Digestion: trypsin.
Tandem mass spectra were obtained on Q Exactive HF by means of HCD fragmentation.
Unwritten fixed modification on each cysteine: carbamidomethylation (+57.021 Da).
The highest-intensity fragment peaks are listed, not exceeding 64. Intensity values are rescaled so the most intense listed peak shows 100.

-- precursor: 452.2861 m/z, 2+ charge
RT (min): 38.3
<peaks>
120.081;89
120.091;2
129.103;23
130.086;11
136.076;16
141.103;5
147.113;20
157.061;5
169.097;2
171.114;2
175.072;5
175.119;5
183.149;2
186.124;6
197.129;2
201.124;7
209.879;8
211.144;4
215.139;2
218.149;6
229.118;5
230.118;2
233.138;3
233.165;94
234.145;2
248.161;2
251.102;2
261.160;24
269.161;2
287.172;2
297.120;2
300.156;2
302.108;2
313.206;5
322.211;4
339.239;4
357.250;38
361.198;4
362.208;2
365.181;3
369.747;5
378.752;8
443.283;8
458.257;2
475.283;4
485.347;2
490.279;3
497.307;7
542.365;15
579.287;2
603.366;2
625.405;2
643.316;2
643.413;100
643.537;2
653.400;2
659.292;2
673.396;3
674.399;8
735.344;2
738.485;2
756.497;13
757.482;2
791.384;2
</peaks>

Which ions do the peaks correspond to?
ion	m/z
y1	147.113
y3	357.250
y4	485.347
y5	542.365
y6	643.413
y6^2+	322.211
y7	756.497
y7^2+	378.752
b2	261.160
b3	362.208
y1-H2O	129.103
y1-NH3	130.086
y3-H2O	339.239
y6-H2O	625.405
y6-H2O^2+	313.206
y7-H2O	738.485
y7-H2O^2+	369.747
a2	233.165
p-H2O^2+	443.283
internal-PI-CO	183.149
internal-GK	186.124
internal-LT-H2O	197.129
internal-PI	211.144
internal-LT	215.139
internal-TGK-H2O	269.161
internal-TGK	287.172
imm(F)	120.081

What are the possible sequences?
{"FLTGKPIK": "near certain"}

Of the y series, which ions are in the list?
y1, y3, y4, y5, y6 and y7.